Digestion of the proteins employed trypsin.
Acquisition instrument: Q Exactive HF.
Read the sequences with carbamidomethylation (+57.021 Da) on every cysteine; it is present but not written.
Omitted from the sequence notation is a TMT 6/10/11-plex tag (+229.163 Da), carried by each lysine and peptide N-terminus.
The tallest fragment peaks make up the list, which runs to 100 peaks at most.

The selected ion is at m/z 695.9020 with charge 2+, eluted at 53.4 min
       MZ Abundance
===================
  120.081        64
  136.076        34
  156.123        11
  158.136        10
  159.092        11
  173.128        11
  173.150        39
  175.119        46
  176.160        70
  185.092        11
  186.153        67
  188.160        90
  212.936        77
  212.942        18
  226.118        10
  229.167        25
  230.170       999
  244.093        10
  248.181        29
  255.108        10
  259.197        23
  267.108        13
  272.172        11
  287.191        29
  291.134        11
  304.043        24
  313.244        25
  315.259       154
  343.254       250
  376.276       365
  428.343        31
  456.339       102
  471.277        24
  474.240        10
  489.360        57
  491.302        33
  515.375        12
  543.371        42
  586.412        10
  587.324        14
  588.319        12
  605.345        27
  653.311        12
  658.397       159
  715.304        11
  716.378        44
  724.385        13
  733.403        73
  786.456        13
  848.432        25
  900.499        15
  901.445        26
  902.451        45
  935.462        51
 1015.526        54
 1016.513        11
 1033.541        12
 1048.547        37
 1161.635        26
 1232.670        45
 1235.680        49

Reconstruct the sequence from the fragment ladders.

At charge 2+, a precursor m/z of 695.9020 gives a neutral mass of 1389.789 Da.

Beginning at water plus a proton (19.018), read the y ions from the C-terminus:
y1 376.276: +357.258 = K(+229.16)
y2 491.302: +115.026 = D
y3 605.345: +114.043 = N
y4 733.403: +128.058 = Q
y5 848.432: +115.029 = D
y6 935.462: +87.030 = S
y7 1048.547: +113.085 = L/I
From the last y ion to the whole peptide (MH+): 342.25 = L/I with the terminal +229.16

b series from the N-terminal end, starting value H+ (1.007):
b1 343.254: +342.247 = L/I with the terminal +229.16
b2 456.339: +113.085 = L/I
b3 543.371: +87.032 = S
b4 658.397: +115.026 = D
b5 786.456: +128.059 = Q
b6 900.499: +114.043 = N
b7 1015.526: +115.027 = D
End of the b ladder to MH+ - H2O: 357.26 = K(+229.16)

The matching sequence is LLSDQNDK, which has a calculated mass of 1389.787 Da. The ladders do not distinguish L from I.

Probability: 99%
Fragment assignments: whole tag 230.17, int(DQ) 244.09, a1 315.26, b1 343.25, y1 376.28, a2 428.34, b2 456.34, y2 491.30, a3 515.38, b3 543.37, y3-NH3 588.32, y3 605.35, b4 658.40, y4-NH3 716.38, y4 733.40, b5 786.46, y5 848.43, b6 900.50, y6 935.46, b7 1015.53, y7 1048.55